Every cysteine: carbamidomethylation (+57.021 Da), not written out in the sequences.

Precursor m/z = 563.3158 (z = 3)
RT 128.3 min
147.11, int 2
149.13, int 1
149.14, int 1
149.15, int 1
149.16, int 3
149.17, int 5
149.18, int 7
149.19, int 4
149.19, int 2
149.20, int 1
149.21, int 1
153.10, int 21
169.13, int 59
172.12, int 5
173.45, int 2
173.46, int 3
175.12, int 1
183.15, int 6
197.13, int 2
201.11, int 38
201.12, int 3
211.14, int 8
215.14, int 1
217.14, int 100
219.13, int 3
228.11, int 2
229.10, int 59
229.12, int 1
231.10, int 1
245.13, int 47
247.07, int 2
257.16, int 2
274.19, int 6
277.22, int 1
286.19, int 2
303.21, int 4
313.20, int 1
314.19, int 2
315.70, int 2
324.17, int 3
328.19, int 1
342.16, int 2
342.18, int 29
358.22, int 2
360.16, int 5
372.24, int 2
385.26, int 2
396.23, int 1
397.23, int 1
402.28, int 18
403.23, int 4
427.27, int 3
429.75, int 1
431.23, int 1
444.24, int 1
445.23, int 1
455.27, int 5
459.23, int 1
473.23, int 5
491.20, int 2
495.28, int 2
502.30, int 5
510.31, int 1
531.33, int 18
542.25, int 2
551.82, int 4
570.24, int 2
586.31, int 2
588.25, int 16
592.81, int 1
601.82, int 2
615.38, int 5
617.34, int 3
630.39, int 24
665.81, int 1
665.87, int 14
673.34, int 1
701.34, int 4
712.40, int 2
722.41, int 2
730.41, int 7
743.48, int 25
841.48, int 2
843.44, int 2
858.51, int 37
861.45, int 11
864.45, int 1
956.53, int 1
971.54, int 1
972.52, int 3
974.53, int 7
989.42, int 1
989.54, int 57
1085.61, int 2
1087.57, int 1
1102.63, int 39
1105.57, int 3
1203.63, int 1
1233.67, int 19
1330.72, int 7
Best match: IMLPMIMDIVEVRK 99%
Elemental formula: C75H134N18O19S3; Theoretical neutral mass: 1686.9235 Da; Precursor mass error: +1.2 ppm; Explained intensity: 75%; Bond coverage: 12 of 13; Protein match: Phosphoenolpyruvate-protein phosphotransferase (ptsP, D5RFR8); Neutral mass: 1686.926 Da
Matched peaks: 147.11 [y1] | 183.15 [internal LP-28] | 201.11 [internal PM-28] | 201.12 [internal DI-28] | 211.14 [internal LP] | 217.14 [a2] | 229.10 [internal PM] | 229.12 [internal DI] | 245.13 [b2] | 247.07 [internal MD] | 257.16 [y4-18^2+] | 286.19 [y2-17] | 303.21 [y2] | 315.70 [y5^2+] | 328.19 [internal DIV] | 342.18 [internal MLP] | 358.22 [b3] | 360.16 [internal IMD] | 372.24 [y6^2+] | 385.26 [y3-17] | 402.28 [y3] | 427.27 [a4] | 429.75 [y7^2+] | 444.24 [y11^3+] | 455.27 [b4] | 459.23 [internal MDIV] | 473.23 [internal MLPM] | 491.20 [internal MIMD] | 495.28 [y8^2+] | 531.33 [y4] | 551.82 [y9^2+] | 586.31 [b5] | 588.25 [internal PMIMD] | 617.34 [y10^2+] | 630.39 [y5] | 665.87 [y11^2+] | 701.34 [internal PMIMDI] | 722.41 [y12^2+] | 743.48 [y6] | 841.48 [y7-17] | 858.51 [y7] | 971.54 [y8-18] | 972.52 [y8-17] | 989.54 [y8] | 1085.61 [y9-17] | 1102.63 [y9] | 1233.67 [y10] | 1330.72 [y11]

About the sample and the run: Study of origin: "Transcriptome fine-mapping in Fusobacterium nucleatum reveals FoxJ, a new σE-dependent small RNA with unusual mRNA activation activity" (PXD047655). The biological source of the sample is Fusobacterium nucleatum subsp. nucleatum ATCC 23726. Experimental condition: strain: ATCC 23726; material: cells; genome: NZ_CP028109.1. Peptides were generated by digestion with trypsin. Tandem mass spectra were obtained on Orbitrap Fusion by means of HCD fragmentation.